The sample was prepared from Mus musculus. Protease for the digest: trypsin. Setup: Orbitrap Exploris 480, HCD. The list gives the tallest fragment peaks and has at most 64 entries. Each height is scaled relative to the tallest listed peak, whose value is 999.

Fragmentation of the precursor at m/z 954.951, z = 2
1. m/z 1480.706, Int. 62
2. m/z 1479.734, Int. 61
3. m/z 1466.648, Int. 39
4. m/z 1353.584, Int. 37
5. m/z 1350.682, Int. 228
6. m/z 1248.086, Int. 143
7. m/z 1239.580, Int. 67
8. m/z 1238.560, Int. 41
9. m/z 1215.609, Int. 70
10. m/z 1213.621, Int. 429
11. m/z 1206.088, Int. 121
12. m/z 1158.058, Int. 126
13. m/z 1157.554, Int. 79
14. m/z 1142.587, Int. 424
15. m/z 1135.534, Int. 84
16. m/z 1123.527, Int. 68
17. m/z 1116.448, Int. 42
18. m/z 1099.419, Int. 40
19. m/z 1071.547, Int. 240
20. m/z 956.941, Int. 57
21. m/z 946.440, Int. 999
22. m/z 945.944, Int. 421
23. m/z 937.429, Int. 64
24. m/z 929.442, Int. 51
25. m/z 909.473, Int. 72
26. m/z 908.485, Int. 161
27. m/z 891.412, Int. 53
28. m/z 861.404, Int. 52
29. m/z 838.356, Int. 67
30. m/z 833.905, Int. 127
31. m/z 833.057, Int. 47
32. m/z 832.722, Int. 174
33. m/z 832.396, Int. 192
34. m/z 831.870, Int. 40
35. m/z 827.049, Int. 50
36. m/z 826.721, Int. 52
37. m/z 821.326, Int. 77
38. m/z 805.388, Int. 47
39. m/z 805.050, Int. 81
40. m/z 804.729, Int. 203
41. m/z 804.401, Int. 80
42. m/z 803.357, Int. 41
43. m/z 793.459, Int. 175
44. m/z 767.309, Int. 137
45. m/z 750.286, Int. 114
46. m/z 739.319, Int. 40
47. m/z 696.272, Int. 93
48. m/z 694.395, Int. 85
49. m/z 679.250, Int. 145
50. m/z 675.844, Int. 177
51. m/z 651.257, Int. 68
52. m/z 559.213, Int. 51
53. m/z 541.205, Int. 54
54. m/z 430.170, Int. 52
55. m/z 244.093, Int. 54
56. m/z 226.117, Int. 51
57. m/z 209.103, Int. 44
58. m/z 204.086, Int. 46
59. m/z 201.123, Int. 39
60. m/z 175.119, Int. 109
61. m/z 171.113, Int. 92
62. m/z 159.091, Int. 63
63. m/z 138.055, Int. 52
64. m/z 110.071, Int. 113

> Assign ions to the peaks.
110.07 imm. H | 159.09 imm. W | 175.12 y1+ | 209.10 int HA | 244.09 b2+ | 430.17 b3+ | 541.21 b4-H2O+ | 559.21 b4+ | 675.84 y12++ | 679.25 b5-NH3+ | 694.40 y6+ | 696.27 b5+ | 739.32 a6+ | 750.29 b6-NH3+ | 767.31 b6+ | 793.46 y7+ | 821.33 b7-NH3+ | 838.36 b7+ | 908.49 y8+ | 945.94 precursor-H2O++ | 946.44 precursor-NH3++ | 1071.55 y9+ | 1099.42 b9-NH3+ | 1116.45 b9+ | 1142.59 y10+ | 1213.62 y11+ | 1350.68 y12+ | 1479.73 y13+

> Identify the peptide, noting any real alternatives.
QDWEHAAYDVSFATIR, 0.99